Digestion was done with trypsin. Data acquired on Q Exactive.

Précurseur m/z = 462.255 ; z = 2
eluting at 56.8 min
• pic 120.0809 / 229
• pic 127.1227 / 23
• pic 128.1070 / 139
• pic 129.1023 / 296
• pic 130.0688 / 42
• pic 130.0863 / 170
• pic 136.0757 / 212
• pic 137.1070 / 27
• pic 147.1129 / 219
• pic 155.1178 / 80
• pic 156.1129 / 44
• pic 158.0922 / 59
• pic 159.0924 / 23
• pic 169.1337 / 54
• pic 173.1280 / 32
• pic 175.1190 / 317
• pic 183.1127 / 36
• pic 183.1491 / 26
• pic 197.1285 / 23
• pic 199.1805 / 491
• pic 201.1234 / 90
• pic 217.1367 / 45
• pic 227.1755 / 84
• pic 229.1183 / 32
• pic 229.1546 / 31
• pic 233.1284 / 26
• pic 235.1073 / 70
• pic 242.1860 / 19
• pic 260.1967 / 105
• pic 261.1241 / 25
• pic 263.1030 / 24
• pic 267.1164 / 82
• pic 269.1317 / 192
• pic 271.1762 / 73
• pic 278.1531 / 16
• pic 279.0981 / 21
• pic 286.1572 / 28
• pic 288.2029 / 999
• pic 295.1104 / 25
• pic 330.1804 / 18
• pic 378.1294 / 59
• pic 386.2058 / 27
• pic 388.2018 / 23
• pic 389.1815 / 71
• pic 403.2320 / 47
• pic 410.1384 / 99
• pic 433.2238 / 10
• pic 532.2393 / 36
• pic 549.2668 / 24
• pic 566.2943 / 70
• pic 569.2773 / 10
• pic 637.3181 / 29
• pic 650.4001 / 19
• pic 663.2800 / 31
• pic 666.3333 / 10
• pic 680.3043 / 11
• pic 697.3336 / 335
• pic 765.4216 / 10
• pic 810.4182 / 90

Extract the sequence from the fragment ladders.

Precursor at m/z 462.255 and 2+, hence neutral mass 922.495 Da.

Reading from the C-terminal end, the y series starts at water plus a proton (19.018):
y1 175.1190: +156.1012 = R
y2 288.2029: +113.0839 = L/I
y3 403.2320: +115.0291 = D
y4 566.2943: +163.0623 = Y
y5 697.3336: +131.0393 = M
y6 810.4182: +113.0846 = L/I
Remaining mass between the last y ion and MH+: 113.08 = L/I

Record: peptide IIMYDIR, matched; mass 922.495 Da, calculated. Telling L from I takes more than these masses.

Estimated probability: 0.99
Annotated peaks: 175.1190: y1 +R, 288.2029: y2 +I, 403.2320: y3 +D, 566.2943: y4 +Y, 697.3336: y5 +M, 810.4182: y6 +I, 227.1755: b2 +II, 158.0922: y1-NH3, 271.1762: y2-NH3, 386.2058: y3-NH3, 549.2668: y4-NH3, 680.3043: y5-NH3, 199.1805: a2, 201.1234: DI-CO internal, 229.1183: DI internal, 267.1164: MY-CO internal, 279.0981: YD internal, 295.1104: MY internal, 410.1384: MYD internal, 136.0757: imm. Y